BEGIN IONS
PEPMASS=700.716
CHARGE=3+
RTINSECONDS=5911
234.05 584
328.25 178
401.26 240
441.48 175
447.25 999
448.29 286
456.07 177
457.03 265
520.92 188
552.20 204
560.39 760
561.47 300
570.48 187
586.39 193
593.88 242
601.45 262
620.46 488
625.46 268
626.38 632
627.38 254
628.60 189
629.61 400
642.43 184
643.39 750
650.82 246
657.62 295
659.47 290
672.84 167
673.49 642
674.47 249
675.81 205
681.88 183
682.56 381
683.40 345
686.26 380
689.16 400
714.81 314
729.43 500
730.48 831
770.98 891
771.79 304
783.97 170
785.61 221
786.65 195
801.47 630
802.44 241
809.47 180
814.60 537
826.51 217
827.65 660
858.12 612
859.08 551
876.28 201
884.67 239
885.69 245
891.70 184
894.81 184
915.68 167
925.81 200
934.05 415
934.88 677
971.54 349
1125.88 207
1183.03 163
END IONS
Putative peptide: ASNLSGLSLQEAQQILNVSK (0.99)
Chemical formula: C89H154N26O32; Calculated monoisotopic mass: 2099.1222 Da; Intensity explained: 61%; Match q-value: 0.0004; Cleavage: one end was not made by the enzyme; Order not fixed by the main ion series: A1-L4, G6-L7, Q10-A12, S19-K20
Ion assignments: 234.05 is y2, 401.26 is y7^2, 447.25 is y4, 448.29 is y4 13C, 560.39 is y5, 561.47 is y5 13C, 586.39 is b12^2, 625.46 is b7-18, 626.38 is b7-17, 627.38 is b7-17 13C, 629.61 is y11^2, 643.39 is b7, 650.82 is b13^2, 673.49 is y6, 674.47 is y6 13C, 686.26 is y12^2, 714.81 is b14^2, 729.43 is y13^2, 730.48 is b8, 770.98 is b15^2, 801.47 is y7, 802.44 is y7 13C, 814.60 is y15^2, 826.51 is b9-17, 827.65 is b16^2, 858.12 is y16^2, 884.67 is b17^2, 934.05 is b18^2, 971.54 is b10 or y18^2

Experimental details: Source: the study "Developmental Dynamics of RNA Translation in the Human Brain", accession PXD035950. Biological source: Homo sapiens. Sample details: material: neurons. The digest was prepared with trypsin. Spectra from LTQ Orbitrap Velos, fragmentation method CID. Fragment tolerance: 0.5 m/z.